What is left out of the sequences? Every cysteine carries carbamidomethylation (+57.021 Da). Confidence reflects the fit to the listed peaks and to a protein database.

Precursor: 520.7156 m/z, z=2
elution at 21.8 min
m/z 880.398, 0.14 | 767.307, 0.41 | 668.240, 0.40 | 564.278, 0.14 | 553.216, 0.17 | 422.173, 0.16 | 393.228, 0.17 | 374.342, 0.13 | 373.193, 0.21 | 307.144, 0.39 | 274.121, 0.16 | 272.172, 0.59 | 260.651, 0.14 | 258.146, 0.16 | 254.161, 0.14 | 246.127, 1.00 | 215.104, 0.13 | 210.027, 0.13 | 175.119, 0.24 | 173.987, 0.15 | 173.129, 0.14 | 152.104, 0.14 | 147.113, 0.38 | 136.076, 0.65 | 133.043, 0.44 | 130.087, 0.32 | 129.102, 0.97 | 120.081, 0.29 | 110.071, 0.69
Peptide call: CLVDMDCK
P(correct): 99%
Theoretical neutral mass: 1039.4137 Da; Precursor error: +2.9 ppm; Share of listed intensity explained: 57%; Bonds covered: 7 of 7; Measured neutral mass: 1039.417 Da; Order not shown by the fragments: none
Explained peaks: 147.113 (y1), 307.144 (y2), 422.173 (y3), 553.216 (y4), 668.240 (y5), 767.307 (y6), 880.398 (y7), 274.121 (b2), 373.193 (b3), 129.102 (y1-H2O), 130.087 (y1-NH3), 133.043 (a1), 246.127 (a2), 215.104 (int VD)

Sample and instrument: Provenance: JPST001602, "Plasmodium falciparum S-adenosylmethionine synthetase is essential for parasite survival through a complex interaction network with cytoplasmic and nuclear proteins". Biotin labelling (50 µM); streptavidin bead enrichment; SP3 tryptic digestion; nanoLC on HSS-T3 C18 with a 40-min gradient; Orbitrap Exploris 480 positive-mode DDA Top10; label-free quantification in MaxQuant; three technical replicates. Cleavage enzyme: trypsin. Precursor fragmentation: HCD.